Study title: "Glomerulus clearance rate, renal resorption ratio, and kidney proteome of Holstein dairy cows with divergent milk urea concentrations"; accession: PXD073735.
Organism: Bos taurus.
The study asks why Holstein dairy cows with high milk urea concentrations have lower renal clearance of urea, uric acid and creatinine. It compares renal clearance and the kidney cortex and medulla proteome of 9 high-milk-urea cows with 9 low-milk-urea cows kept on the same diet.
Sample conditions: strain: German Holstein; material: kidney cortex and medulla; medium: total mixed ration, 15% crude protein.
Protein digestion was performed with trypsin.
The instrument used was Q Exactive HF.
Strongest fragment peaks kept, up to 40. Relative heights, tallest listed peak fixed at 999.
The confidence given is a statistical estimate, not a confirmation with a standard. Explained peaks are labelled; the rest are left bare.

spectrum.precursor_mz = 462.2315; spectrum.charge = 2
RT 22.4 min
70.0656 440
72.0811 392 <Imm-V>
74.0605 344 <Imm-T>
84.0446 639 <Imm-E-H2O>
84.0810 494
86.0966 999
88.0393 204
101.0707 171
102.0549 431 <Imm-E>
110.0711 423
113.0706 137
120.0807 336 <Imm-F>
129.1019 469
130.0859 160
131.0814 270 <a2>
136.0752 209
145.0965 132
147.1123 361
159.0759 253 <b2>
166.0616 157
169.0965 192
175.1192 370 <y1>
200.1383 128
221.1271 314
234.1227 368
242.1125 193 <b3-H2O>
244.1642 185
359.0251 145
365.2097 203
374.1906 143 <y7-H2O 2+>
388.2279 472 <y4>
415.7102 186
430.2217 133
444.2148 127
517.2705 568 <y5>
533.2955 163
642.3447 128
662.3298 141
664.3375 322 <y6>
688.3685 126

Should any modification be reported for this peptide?
None.

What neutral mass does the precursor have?
922.448 Da, the result of (m/z minus 1.00728) times 2.

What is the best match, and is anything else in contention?
1. GTTFEGGVR, probability 99%

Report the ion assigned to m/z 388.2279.
m/z 388.2279 corresponds to y4, i.e. the last 4 residues (GGVR), charge 1+.

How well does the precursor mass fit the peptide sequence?
Calc. m/z 462.2327, error -2.6 ppm.